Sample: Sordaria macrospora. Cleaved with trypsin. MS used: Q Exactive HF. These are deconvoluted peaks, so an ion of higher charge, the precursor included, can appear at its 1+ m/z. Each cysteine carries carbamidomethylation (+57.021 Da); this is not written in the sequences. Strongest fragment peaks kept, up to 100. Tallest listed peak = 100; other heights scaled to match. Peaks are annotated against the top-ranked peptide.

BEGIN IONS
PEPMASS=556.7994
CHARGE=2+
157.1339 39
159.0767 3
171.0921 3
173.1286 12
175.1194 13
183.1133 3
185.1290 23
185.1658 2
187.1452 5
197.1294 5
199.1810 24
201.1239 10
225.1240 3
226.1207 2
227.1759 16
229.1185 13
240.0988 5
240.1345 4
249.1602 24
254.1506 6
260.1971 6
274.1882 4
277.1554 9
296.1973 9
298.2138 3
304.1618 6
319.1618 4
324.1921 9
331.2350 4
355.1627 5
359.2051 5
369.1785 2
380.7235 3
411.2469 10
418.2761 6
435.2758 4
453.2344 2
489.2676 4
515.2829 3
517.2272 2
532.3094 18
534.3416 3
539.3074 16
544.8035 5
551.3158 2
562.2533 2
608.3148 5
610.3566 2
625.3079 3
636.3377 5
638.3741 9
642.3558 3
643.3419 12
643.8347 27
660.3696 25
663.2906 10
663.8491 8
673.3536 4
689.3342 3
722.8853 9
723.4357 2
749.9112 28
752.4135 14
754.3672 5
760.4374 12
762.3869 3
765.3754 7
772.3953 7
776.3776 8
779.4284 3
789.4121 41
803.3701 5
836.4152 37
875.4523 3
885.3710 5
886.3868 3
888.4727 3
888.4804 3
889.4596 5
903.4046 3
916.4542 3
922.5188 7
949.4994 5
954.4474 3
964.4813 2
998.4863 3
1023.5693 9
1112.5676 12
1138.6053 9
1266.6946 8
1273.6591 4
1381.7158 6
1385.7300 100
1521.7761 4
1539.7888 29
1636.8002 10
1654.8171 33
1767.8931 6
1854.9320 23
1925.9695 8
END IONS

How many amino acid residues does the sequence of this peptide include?
Number of residues: 10.

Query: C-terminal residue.
K (lysine).

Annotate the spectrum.
260.20: y2 +LK | 331.24: y3 +A | 532.31: y5 +NS | 660.37: y6 +Q | 789.41: y7 +E | 888.48: y8 +V | 225.12: b2 +[Gln->pyro-Glu]-QL | 324.19: b3 +V | 453.23: b4 +E | 515.28: y5-NH3 | 642.36: y6-H2O | 643.34: y6-NH3 | 197.13: a2 | 296.20: a3

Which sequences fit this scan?
[Gln->pyro-Glu]-QLVEQNSALK
Match confidence: 99%

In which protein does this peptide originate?
Kinesin-like protein (SMACR_04781, A0A8S9A8R2), residues 800 to 809.